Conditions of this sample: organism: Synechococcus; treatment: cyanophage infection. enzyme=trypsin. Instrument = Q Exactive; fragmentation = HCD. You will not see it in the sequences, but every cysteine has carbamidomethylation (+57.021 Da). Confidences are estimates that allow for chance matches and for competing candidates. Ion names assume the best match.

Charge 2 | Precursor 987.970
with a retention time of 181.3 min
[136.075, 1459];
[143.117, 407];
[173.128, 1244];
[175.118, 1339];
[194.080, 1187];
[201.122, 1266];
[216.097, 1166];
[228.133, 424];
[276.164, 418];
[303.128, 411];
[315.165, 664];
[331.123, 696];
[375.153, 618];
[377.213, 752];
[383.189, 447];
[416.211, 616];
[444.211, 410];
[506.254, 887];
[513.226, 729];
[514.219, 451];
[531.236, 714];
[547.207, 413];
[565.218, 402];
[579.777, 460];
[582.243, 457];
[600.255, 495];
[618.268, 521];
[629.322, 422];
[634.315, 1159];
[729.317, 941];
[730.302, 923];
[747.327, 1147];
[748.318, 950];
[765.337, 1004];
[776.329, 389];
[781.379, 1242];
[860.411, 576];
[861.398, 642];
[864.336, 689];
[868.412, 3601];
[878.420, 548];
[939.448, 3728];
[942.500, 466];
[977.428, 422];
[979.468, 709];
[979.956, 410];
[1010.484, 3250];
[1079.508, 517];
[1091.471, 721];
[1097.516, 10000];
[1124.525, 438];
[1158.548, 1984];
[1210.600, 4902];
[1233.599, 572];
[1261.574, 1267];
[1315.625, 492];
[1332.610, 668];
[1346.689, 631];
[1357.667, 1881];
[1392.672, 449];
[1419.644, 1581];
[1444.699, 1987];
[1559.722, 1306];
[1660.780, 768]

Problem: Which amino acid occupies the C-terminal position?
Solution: That is arginine (R).

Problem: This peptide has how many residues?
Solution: It contains 18 residues.

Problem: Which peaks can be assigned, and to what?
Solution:
m/z 175.118: y1 +R
m/z 276.164: y2 +T
m/z 377.213: y3 +T
m/z 506.254: y4 +E
m/z 634.315: y5 +Q
m/z 781.379: y6 +F
m/z 868.412: y7 +S
m/z 939.448: y8 +A
m/z 1010.484: y9 +A
m/z 1097.516: y10 +S
m/z 1210.600: y11 +I
m/z 1357.667: y12 +F
m/z 1444.699: y13 +S
m/z 1559.722: y14 +D
m/z 1660.780: y15 +T
m/z 201.122: b2 +SL
m/z 315.165: b3 +N
m/z 416.211: b4 +T
m/z 531.236: b5 +D
m/z 618.268: b6 +S
m/z 765.337: b7 +F
m/z 878.420: b8 +I
m/z 1079.508: y10-18
m/z 513.226: b5-18
m/z 600.255: b6-18
m/z 747.327: b7-18
m/z 748.318: b7-17
m/z 860.411: b8-18
m/z 861.398: b8-17
m/z 173.128: a2
m/z 216.097: NT internal
m/z 228.133: LN internal
m/z 331.123: NTD internal

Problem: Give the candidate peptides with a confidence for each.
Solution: SLNTDSFISAASFQETTR
Conf.: confident, 99%

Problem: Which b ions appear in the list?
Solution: b2, b3, b4, b5, b6, b7 and b8.